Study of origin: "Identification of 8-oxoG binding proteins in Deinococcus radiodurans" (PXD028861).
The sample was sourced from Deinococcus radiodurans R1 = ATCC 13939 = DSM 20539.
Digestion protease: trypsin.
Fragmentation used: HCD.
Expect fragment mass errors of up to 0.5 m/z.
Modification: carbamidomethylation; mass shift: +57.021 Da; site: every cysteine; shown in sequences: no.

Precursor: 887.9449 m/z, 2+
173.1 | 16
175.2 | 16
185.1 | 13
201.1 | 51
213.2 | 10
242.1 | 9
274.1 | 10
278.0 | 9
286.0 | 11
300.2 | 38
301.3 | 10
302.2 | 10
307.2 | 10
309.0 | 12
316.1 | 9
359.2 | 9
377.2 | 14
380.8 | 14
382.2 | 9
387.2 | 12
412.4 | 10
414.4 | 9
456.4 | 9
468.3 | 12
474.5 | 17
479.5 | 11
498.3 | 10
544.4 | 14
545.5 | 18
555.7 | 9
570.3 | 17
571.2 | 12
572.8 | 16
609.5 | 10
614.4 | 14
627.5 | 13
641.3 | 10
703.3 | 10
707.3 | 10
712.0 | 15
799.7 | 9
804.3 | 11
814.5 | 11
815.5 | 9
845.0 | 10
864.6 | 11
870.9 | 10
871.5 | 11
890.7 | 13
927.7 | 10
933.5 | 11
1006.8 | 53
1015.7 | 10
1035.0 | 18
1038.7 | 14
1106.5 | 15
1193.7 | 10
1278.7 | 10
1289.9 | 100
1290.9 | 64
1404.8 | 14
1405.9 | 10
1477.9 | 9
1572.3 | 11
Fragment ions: 175.2: y_1 | 1006.8: y_10 | 1289.9: y_13 | 1404.8: y_14 | 201.1: b_2 | 300.2: b_3 | 614.4: y_6-H2O | 468.3: b_5-H2O | 173.1: a_2 | 1290.9: y_13 M+1 | 1405.9: y_14 M+1
Potential peptides:
  SLVADPSVSEGTLSEGAR - very likely
Modified residues: none; Chemical formula: C73H123N21O30; Calculated mass: 1773.8745 Da; Share of listed intensity explained: 39%; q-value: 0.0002; Source protein: Fibronectin/fibrinogen-binding protein, putative (DR_0559, Q9RWV6); Location: 239-256; Taxon: Deinococcus radiodurans